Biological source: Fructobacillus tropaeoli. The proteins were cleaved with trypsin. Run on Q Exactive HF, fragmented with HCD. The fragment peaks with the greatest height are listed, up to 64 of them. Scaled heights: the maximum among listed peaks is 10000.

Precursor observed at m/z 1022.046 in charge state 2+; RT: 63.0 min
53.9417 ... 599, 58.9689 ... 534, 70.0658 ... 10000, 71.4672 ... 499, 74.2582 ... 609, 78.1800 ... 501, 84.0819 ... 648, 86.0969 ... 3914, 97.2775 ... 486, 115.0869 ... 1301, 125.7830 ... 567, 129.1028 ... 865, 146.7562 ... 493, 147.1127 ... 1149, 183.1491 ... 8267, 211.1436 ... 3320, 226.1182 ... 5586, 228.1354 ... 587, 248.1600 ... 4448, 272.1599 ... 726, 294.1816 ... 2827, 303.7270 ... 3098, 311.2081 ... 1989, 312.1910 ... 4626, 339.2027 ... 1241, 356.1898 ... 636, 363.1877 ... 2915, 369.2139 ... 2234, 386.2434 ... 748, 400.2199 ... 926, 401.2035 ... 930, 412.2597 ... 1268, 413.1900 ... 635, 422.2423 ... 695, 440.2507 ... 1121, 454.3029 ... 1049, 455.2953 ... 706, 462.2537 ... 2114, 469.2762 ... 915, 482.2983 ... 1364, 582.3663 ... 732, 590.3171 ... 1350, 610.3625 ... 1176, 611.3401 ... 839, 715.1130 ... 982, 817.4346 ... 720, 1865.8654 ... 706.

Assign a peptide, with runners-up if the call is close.
1) GAPITGLEATAMLGGIQVDTK, probability 0.99

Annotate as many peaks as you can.
  70.0658 P immonium
  84.0819 K-NH3 immonium
  86.0969 L/I immonium
  129.1028 y1-H2O
  147.1127 y1
  183.1491 int(PI-CO)
  211.1436 int(PI)
  226.1182 b3
  228.1354 int(QV)
  248.1600 y2
  272.1599 int(ITG)
  294.1816 int(PIT-H2O)
  311.2081 a4
  312.1910 int(PIT)
  339.2027 b4
  356.1898 int(GGIQ)
  363.1877 y3
  369.2139 int(PITG)
  401.2035 int(TGLE)
  422.2423 b5-H2O
  440.2507 b5
  462.2537 y4
  482.2983 int(PITGL)
  590.3171 y5
  610.3625 b7
  611.3401 int(PITGLE)
  817.4346 y8

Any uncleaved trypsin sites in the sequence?
Zero.

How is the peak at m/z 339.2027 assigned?
The peak at m/z 339.2027 comes from b4, that is, the first 4 residues (GAPI), charge 1+.

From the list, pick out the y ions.
y1, y2, y3, y4, y5 and y8.

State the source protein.
Cyclic-di-AMP phosphodiesterase (FTRO_0080370, A0A3F3H2Z5), residues 503 to 523.